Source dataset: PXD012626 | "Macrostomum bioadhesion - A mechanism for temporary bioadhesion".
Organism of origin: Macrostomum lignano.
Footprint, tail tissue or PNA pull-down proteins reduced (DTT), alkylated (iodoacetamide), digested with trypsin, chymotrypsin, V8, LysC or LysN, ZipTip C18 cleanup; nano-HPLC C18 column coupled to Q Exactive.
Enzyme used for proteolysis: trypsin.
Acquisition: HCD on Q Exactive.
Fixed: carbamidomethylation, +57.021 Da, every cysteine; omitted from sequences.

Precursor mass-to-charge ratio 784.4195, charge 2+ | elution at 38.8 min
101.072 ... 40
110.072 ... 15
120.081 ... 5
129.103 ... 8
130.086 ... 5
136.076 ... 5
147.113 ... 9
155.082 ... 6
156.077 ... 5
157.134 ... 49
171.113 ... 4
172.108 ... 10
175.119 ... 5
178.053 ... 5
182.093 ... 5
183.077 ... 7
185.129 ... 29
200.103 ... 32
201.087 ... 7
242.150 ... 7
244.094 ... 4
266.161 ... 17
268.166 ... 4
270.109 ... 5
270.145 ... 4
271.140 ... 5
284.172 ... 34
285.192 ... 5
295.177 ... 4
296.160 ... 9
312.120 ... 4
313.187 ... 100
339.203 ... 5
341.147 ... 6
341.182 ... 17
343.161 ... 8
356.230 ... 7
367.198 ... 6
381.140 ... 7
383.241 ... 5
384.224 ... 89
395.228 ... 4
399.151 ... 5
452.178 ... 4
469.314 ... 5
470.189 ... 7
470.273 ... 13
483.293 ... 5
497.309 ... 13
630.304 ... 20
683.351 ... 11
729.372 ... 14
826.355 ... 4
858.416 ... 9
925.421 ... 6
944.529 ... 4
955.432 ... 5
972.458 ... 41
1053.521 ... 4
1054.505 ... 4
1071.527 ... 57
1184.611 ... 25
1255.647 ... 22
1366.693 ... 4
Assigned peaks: y1 +K at 147.11; y2 +H at 284.17; y3 +V at 383.24; y4 +S at 470.27; y5 +C at 630.30; y6 +V at 729.37; y7 +E at 858.42; y8 +N at 972.46; y9 +V at 1071.53; y10 +I at 1184.61; y11 +A at 1255.65; b2 +AI at 185.13; b3 +Q at 313.19; b4 +A at 384.22; b5 +I at 497.31; y1-H2O at 129.10; y1-NH3 at 130.09; y2-H2O at 266.16; y8-NH3 at 955.43; y9-H2O at 1053.52; y9-NH3 at 1054.51; y12-H2O(2+) at 683.35; b3-H2O at 295.18; b3-NH3 at 296.16; b4-NH3 at 367.20; a2 at 157.13; a3 at 285.19; a4 at 356.23; a5 at 469.31; internal QA-CO at 172.11; internal QA at 200.10; internal IQ at 242.15; internal NE at 244.09; internal VNE at 343.16; immonium Q at 101.07; immonium H at 110.07
Assignment: AIQAIVNEVCSVHK
Confidence in the match: 0.99
Chemical formula: C67H114N20O21S | Calculated monoisotopic mass: 1566.8188 Da | Cleavages seen: 12 of 13 | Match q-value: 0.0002 | Order not shown by the fragments: A1-I2